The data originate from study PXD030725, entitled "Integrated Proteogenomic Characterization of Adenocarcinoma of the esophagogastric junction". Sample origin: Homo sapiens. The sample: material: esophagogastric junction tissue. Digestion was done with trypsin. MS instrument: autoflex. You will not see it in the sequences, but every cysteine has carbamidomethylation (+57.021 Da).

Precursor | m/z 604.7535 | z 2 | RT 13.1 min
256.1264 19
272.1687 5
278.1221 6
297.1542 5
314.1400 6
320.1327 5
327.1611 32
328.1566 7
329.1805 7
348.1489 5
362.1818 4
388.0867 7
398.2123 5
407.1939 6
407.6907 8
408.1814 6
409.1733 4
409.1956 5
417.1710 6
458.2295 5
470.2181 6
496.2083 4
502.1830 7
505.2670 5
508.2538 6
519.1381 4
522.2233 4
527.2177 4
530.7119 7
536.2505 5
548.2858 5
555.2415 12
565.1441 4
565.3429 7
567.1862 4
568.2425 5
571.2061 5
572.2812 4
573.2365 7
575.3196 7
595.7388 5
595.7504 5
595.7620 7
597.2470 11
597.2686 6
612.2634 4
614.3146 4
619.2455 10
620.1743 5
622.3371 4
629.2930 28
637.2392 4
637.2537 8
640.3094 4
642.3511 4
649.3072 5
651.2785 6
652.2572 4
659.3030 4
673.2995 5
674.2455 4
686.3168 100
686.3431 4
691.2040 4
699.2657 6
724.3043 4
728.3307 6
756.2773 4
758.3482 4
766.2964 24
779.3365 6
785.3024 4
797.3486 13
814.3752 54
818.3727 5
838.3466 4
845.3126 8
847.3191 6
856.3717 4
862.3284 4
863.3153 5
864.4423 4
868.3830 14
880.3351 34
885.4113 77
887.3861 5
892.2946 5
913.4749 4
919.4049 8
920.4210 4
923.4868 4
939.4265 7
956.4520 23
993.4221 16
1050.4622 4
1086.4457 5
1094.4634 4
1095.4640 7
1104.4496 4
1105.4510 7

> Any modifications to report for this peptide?
No modification to report.

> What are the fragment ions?
407.1939 y(3)
522.2233 y(4)
637.2537 y(5)
766.2964 y(6)
880.3351 y(7)
993.4221 y(8)
1094.4634 y(9)
329.1805 b(3)
619.2455 y(5)-H2O
862.3284 y(7)-H2O
863.3153 y(7)-NH3
555.2415 b(5)-NH3
785.3024 b(7)-NH3
595.7504 parent-H2O(2+)

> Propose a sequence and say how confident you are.
NTLNEDDMEK (99%)

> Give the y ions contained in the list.
y3, y4, y5, y6, y7, y8 and y9.

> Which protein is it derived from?
HEAT repeat-containing protein 5B (HEATR5B, Q9P2D3), residues 1681 to 1690.

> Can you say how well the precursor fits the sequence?
Referenced to the computed m/z of 604.7586, the error is -8.5 ppm.

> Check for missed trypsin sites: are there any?
The peptide contains none.